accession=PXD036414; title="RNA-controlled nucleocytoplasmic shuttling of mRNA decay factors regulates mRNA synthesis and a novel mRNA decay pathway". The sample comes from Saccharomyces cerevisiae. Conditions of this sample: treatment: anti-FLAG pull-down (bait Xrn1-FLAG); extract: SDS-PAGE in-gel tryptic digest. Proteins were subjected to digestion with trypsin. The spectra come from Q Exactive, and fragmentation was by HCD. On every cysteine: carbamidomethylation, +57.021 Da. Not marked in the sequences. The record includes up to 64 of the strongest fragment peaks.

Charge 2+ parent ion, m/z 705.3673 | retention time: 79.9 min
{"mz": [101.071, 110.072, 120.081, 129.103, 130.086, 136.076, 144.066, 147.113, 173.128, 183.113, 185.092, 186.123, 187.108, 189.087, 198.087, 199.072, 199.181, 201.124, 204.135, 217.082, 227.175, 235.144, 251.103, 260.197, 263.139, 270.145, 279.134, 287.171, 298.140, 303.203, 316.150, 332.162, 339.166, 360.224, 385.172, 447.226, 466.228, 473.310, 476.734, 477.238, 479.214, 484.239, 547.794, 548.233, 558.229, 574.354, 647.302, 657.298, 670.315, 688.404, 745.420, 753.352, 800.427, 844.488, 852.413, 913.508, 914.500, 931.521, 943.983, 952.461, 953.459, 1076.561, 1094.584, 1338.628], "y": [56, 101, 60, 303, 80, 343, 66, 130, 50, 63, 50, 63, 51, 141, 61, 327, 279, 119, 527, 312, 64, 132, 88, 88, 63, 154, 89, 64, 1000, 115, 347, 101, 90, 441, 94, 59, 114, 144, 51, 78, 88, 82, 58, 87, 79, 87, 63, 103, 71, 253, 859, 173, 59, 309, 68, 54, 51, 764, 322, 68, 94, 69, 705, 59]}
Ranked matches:
1. DTVYSVGNTIGVGK [confident, 99%]
Precursor mass error: +0.2 ppm; Explained intensity: 73%; Measured neutral mass: 1408.720 Da; Order not fixed by the main ion series: D1-T2
Fragment matches:
* 129.103 = y(1)-H2O
* 130.086 = y(1)-NH3
* 136.076 = imm Y
* 147.113 = y(1)
* 173.128 = int(TV-CO)
* 183.113 = int(TV-H2O)
* 186.123 = y(2)-H2O
* 187.108 = y(2)-NH3
* 189.087 = a(2)
* 199.072 = b(2)-H2O
* 201.124 = int(TV)
* 204.135 = y(2)
* 217.082 = b(2)
* 235.144 = int(VY-CO)
* 251.103 = int(YS)
* 263.139 = int(VY)
* 298.140 = b(3)-H2O
* 303.203 = y(3)
* 316.150 = b(3)
* 360.224 = y(4)
* 473.310 = y(5)
* 479.214 = b(4)
* 547.794 = y(11)++
* 548.233 = b(5)-H2O
* 574.354 = y(6)
* 647.302 = b(6)-H2O
* 688.404 = y(7)
* 745.420 = y(8)
* 844.488 = y(9)
* 913.508 = y(10)-H2O
* 914.500 = y(10)-NH3
* 931.521 = y(10)
* 1094.584 = y(11)